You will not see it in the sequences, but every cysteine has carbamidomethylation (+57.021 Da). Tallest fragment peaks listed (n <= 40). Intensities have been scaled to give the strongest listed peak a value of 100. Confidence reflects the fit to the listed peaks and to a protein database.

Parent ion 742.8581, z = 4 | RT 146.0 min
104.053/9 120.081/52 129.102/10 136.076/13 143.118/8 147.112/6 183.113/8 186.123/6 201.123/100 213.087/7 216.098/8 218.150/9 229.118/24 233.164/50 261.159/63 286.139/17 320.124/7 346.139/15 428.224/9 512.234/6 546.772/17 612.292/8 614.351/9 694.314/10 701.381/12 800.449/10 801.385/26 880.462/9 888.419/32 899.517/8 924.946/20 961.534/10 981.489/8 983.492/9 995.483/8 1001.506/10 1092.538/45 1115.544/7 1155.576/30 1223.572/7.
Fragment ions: [(147.112, "y1 +K"), (428.224, "y4 +HGS"), (801.385, "y7 +PFE"), (888.419, "y8 +S"), (1001.506, "y9 +I"), (1115.544, "y10 +N"), (229.118, "b2 +DL"), (286.139, "b3 +G"), (129.102, "y1-H2O"), (983.492, "y9-H2O"), (201.123, "a2"), (320.124, "internal GFD"), (512.234, "internal PEGID"), (104.053, "Imm-M"), (120.081, "Imm-F")]
Leading candidate: DLGFDLLVHSNPEGIDMNISPFEHGSK
Match confidence: fairly confident
Theoretical neutral mass: 2967.4073 Da
Matched intensity: 45%
Backbone bonds with an ion: 8 of 26
Precursor neutral mass: 2967.403 Da

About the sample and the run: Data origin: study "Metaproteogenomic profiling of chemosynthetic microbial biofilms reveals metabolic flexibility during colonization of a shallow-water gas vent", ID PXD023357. Peptides were produced with trypsin as the protease.